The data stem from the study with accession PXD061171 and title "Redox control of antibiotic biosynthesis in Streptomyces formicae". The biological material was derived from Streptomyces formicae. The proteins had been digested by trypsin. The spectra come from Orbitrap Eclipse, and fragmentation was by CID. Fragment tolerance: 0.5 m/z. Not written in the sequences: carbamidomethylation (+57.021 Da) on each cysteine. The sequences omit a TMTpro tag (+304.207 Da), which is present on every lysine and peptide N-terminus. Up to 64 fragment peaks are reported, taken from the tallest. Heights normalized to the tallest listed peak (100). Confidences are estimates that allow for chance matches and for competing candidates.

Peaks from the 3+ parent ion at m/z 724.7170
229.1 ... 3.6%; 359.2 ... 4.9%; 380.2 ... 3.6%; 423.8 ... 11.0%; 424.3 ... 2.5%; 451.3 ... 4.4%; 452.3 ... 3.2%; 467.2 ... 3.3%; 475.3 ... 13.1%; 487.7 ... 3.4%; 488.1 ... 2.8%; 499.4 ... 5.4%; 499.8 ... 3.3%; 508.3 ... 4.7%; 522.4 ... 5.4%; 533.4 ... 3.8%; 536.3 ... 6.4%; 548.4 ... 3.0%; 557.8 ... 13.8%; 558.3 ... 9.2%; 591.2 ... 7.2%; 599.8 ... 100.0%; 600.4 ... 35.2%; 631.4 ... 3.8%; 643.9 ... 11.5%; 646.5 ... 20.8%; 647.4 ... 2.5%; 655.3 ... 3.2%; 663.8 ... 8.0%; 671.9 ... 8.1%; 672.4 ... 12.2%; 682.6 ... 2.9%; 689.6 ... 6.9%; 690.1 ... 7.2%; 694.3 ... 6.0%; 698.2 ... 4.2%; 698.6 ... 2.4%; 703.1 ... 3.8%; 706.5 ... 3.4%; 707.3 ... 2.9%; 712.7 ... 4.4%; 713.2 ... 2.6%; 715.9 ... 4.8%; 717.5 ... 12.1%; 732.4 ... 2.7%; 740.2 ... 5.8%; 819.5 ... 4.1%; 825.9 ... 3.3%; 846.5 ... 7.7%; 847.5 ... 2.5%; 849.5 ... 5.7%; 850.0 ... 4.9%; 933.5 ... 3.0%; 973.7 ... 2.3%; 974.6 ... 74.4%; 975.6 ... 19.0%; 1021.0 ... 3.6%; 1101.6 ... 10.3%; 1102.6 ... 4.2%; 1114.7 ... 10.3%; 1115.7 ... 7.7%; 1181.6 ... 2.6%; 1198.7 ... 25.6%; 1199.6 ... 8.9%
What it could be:
  DLLAEQPPANSTGVWNR - very high
Theoretical neutral mass: 2171.1296 Da
Share of listed intensity explained: 59%
Cleavages seen: 11 of 16
Observed mass: 2171.129 Da
Order taken from the database: D1-L2, P8-A9, G13-V14, W15-R17
Fragment annotation:
m/z 475.3: y3
m/z 631.4: y5
m/z 732.4: y6
m/z 819.5: y7
m/z 933.5: y8
m/z 467.2: y8²⁺
m/z 1101.6: y10
m/z 1198.7: y11
m/z 599.8: y11²⁺
m/z 663.8: y12²⁺
m/z 533.4: b2
m/z 646.5: b3
m/z 717.5: b4
m/z 846.5: b5
m/z 423.8: b5²⁺
m/z 974.6: b6
m/z 849.5: b14²⁺
m/z 1181.6: y11-NH3
m/z 647.4: b3 isotope
m/z 847.5: b5 isotope
m/z 975.6: b6 isotope
m/z 1102.6: y10 isotope
m/z 1199.6: y11 isotope